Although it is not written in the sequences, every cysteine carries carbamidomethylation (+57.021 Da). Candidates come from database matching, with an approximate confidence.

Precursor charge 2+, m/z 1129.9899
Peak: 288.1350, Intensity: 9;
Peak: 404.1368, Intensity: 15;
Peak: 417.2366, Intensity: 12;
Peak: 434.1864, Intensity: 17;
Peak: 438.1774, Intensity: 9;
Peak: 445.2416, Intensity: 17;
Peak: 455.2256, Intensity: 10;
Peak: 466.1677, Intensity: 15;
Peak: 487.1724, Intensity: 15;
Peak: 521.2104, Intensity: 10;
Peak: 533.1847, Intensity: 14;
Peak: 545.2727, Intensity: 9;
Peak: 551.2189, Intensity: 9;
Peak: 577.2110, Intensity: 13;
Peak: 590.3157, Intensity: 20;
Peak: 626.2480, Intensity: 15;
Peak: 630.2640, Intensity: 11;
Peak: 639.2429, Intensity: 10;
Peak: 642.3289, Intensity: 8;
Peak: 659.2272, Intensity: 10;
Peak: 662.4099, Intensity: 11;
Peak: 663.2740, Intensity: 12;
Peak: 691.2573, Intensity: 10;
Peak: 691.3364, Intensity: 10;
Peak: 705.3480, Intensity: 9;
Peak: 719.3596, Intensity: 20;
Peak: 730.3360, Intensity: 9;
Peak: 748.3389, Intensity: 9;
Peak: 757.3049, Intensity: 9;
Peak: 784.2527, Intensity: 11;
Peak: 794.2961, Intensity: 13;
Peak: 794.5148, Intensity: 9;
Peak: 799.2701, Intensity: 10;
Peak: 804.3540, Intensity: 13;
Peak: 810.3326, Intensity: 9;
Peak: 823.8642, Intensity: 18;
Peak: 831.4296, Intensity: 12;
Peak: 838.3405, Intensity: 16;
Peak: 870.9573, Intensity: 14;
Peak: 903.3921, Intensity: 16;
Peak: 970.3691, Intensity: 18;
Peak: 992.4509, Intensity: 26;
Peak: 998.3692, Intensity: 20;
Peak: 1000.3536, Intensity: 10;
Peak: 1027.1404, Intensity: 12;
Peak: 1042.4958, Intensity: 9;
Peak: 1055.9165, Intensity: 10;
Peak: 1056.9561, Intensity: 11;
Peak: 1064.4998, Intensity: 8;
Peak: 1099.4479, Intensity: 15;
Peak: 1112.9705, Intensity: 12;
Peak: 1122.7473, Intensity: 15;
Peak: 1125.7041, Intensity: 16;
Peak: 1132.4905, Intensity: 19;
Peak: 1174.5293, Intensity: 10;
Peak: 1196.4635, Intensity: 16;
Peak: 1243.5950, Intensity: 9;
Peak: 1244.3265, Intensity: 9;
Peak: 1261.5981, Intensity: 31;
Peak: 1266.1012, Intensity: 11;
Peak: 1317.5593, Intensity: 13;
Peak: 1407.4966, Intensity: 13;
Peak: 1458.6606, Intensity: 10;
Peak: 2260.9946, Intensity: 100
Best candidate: FTGCWWCPTASWEGSEGLK
How sure: probable
Other candidates: n/a
Modifications: only the fixed ones
Calculated monoisotopic mass: 2257.9561 Da
Precursor error: +4.0 ppm
Bonds covered: 8 of 18
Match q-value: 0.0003
Protein match: Dipeptidyl peptidase 9 (Dpp9, Q8BVG4)
Location: 252-270
Species: Mus musculus
Peak annotations: 288.1350 (b3-18); 404.1368 (internal GCW); 438.1774 (a4); 466.1677 (b4); 590.3157 (y6); 719.3596 (y7); 804.3540 (y14(2+)); 810.3326 (a6); 838.3405 (b6); 970.3691 (a7); 992.4509 (y9); 998.3692 (b7); 1196.4635 (b9); 1243.5950 (y12-18); 1261.5981 (y12)

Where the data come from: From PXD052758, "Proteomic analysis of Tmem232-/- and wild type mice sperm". Organism: Mus musculus. Recorded for this sample: material: sperm from caudal epididymis; time: 8 weeks old; multiplexed genotypes: Tmem232 knockout and wild type. The peptides come from proteins digested with trypsin. MS instrument: timsTOF Pro. The software merged each recognised isotope cluster into one peak at charge 1.